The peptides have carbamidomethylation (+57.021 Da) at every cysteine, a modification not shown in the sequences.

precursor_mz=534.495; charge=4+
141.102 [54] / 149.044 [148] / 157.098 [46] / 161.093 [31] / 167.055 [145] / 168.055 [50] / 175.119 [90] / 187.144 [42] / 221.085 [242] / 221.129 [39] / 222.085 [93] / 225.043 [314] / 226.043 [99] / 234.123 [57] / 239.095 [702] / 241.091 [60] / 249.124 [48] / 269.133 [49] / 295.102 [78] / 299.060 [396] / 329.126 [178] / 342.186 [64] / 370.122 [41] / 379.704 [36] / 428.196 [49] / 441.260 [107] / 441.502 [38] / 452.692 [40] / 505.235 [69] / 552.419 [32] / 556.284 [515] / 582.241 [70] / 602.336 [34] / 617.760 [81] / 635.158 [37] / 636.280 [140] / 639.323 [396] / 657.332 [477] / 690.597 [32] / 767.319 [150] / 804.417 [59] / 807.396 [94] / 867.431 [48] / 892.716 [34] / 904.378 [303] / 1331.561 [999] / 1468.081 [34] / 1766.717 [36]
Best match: RANVDTFPACVHMMSNER
Reliability: 99%
PTMs: only the fixed ones
Share of listed intensity explained: 55%
From protein: Large ribosomal subunit protein uL16 (rpl-10L, Q09533)
Position in protein: 40-57
Organism: Caenorhabditis elegans
Order not shown by the fragments: R1-N3, C10-V11, S15-E17
Peak identities:
1331.561,y11
556.284,b5
657.332,b6
639.323,b6-H2O
904.378,y7
329.126,int. PAC
767.319,y6
636.280,y5
441.260,b4
175.119,y1
617.760,y10++
582.241,y9++
505.235,y4
342.186,b3
428.196,int. PACV
249.124,int. TF
452.692,y7++
221.129,b4++

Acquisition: Organism: Caenorhabditis elegans. The sample: material: whole worm lysate, RNA bait pulldown; time: gravid adult; medium: NGM plates with E. coli HB101. The peptides come from proteins digested with trypsin. The instrument used was Q Exactive. Fragments with a clear isotope pattern were recalculated as singly charged ions.